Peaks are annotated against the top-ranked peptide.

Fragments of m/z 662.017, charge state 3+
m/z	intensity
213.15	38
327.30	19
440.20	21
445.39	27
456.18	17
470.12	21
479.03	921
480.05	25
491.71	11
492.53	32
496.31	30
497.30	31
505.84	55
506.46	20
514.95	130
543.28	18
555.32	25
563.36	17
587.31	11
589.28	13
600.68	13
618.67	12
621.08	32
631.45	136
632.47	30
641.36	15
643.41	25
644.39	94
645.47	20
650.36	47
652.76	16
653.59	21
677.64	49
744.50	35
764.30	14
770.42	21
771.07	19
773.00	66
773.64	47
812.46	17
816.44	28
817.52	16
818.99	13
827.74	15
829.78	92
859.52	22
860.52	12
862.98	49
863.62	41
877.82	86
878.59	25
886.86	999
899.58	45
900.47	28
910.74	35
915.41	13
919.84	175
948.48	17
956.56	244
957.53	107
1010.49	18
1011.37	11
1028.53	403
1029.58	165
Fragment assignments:
445.39 y4
631.45 y5
744.50 y6
859.52 y7
956.56 y8
479.03 y8^2+
773.00 y13^2+
829.78 y14^2+
886.86 y15^2+
213.15 b2
440.20 b4
555.32 b5
899.58 b8
1028.53 b9
514.95 b9^2+
621.08 b11^2+
677.64 b12^2+
770.42 b13^2+
862.98 b15^2+
919.84 b16^2+
505.84 b9-H2O^2+
877.82 y15-H2O^2+ or y15-NH3^2+
632.47 y5 13C
860.52 y7 13C
900.47 b8 13C
957.53 y8 13C
1029.58 b9 13C
Shortlist:
#1 VINLDKESEPDIWNAIK, probability 99%
Elemental formula: C89H142N22O29
Explained intensity: 82%
Bond coverage: 12 of 16
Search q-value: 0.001
Organism: Bacteroides thetaiotaomicron

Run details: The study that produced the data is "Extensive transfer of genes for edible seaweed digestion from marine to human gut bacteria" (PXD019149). The sample analysed here came from Bacteroides thetaiotaomicron. Sample details: strain: 3731. The digesting enzyme was trypsin. Acquired on LTQ Orbitrap Classic. MS2 resolution: low (0.5 m/z tolerance).